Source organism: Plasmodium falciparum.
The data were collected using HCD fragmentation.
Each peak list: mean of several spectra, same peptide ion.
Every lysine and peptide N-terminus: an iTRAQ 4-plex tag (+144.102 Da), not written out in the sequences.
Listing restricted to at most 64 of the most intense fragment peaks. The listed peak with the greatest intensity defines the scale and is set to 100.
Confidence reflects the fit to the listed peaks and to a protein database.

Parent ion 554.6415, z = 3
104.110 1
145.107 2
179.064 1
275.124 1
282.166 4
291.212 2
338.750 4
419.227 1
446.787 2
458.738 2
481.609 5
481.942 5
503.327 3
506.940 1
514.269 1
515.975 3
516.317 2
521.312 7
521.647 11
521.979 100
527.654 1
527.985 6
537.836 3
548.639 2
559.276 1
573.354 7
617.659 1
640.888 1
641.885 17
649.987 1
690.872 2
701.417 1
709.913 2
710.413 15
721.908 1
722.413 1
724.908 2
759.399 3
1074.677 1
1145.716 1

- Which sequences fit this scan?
  HHAS(ph)ISELKK
Match confidence: 0.90
Other contenders: HHASIS(ph)ELKK (prob. 0.05)

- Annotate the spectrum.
  cleaved tag 145.107 | b1 282.166 | y1 291.212 | y3++ 338.750 | b2 419.227 | y5++ 446.787 | y6++ 503.327 | precursor-H3PO4+++ 521.979 | y7-H3PO4++ 537.836 | precursor-H2O+++ 548.639 | b4-H3PO4 559.276 | y8-H3PO4++ 573.354 | y9-H3PO4++ 641.885 | y9++ 690.872 | b6-H3PO4 759.399 | y7-H3PO4 1074.677 | y8-H3PO4 1145.716

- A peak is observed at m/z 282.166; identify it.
  The m/z 282.166 peak is b1, meaning the first residue (H), charge 1+.

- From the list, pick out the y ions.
  y1, y3, y5, y6 and y9.

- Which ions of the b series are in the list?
  b1 and b2.